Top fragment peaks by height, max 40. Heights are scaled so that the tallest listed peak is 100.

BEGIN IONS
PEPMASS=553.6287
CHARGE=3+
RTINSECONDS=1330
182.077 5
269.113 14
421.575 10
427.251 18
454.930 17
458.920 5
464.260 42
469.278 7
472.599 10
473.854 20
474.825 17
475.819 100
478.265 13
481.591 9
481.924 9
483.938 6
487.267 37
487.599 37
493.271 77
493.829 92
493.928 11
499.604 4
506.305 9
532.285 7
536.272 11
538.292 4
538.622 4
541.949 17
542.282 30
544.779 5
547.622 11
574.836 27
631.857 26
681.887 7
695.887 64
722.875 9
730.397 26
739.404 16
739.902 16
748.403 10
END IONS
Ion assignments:
695.887  b11 2+
574.836  b9 2+
631.857  b10 2+
730.397  b12-H2O 2+
739.902  b12 2+ isotope
739.404  b12 2+
269.113  y2
547.622  p-H2O 3+
722.875  y11 2+
506.305  b8 2+
Best match: TLKQRRVEHNQSY
Confidence in the match: 99%
Next best: none close
Modified residues: none
Formula: C70H115N25O22
Theoretical neutral mass: 1657.8649 Da
Precursor error: -0.3 ppm
Bonds covered: 6 of 12
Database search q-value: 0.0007
Source protein: Lamina-associated polypeptide 2, isoforms beta/gamma (TMPO, P42167)
Taxon: Homo sapiens
Neutral mass: 1657.864 Da
Order not shown by the fragments: T1-L2, K3-E8

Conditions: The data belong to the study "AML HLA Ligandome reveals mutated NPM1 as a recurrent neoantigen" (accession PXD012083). The sample was sourced from Homo sapiens. The peptides were measured without protease digestion. The fragments were produced by CID.